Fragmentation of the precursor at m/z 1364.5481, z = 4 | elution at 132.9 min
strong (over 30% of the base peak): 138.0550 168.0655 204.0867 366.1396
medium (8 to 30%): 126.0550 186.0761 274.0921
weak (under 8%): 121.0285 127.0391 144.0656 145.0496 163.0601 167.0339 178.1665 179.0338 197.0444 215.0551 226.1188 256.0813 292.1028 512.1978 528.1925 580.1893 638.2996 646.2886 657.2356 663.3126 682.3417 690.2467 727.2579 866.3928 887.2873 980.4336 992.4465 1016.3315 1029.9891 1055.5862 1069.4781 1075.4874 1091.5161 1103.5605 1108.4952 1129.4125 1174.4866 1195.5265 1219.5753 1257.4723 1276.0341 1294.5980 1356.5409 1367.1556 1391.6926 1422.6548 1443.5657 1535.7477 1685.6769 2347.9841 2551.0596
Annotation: y6+ (663.3126) | y10+ (992.4465) | y11+ (1091.5161) | y12+ (1219.5753) | b5+ (580.1893) | b6+ (727.2579) | b7+ (887.2873) | b8+ (1016.3315) | b9+ (1129.4125) | b10+ (1257.4723) | b11+ (1356.5409) | b12+ (1443.5657) | b15+ (1685.6769) | y6-NH3+ (646.2886) | HexNAc fragment oxonium (138.0550) | HexNAc fragment oxonium (144.0656) | HexNAc-2H2O oxonium (168.0655) | HexNAc-H2O oxonium (186.0761) | HexNAc oxonium (204.0867) | NeuAc-H2O oxonium (274.0921) | NeuAc oxonium (292.1028) | HexHexNAc oxonium (366.1396) | HexHexNAcFuc oxonium (512.1978) | Hex2HexNAc oxonium (528.1925) | HexHexNAcNeuAc oxonium (657.2356) | Y0++ (1174.4866) | Y1++ (1276.0341) | Y0+ (2347.9841) | Y1+ (2551.0596)
Interpretation: DEGDYFC(cam)ELQVSGANPMSSNK plus an N-glycan near 3106 Da; its composition is open, taking the precursor as the M+1 isotope peak (probable)

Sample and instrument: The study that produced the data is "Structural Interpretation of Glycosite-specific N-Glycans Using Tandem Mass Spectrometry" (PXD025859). Recorded for this sample: organism: Mus musculus; material: brain; treatment: untreated; extract: C18 desalting, MAX then HILIC glycopeptide enrichment. Protease: trypsin. For these measurements the instrument was Orbitrap Fusion Lumos and fragmentation was done by HCD.